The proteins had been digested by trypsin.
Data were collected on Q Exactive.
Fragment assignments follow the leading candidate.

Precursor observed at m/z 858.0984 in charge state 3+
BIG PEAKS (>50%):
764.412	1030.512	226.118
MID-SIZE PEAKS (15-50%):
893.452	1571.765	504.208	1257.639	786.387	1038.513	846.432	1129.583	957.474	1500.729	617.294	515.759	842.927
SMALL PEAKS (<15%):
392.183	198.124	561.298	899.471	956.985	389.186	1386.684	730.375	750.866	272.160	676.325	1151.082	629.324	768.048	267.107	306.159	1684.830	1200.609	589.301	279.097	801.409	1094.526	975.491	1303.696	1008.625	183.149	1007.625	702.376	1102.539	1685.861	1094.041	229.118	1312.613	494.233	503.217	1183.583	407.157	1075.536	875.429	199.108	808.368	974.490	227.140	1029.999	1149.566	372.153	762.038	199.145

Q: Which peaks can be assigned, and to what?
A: 306.159 y2+, 764.412 y6+, 893.452 y7+, 1030.512 y8+, 515.759 y8++, 1129.583 y9+, 1200.609 y10+, 1257.639 y11+, 629.324 y11++, 1386.684 y12+, 1500.729 y13+, 750.866 y13++, 1571.765 y14+, 786.387 y14++, 1684.830 y15+, 842.927 y15++, 899.471 y16++, 956.985 y17++, 1038.513 y18++, 1102.539 y19++, 272.160 b3+, 1183.583 y10-NH3+, 1029.999 y18-NH3++, 1094.041 y19-NH3++, 198.124 internal-PQ-CO, 199.108 internal-TP, 226.118 internal-PQ, 229.118 internal-DL, 267.107 internal-HE, 279.097 internal-YD, 372.153 internal-ANEG, 392.183 internal-YDL, 407.157 internal-QYD, 504.208 internal-PQYD, 617.294 internal-PQYDL, 730.375 internal-PQYDLI

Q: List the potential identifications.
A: GITPQYDLIANEGAVHEPTFIMR
Estimated confidence: 99%
Alternatives: none in contention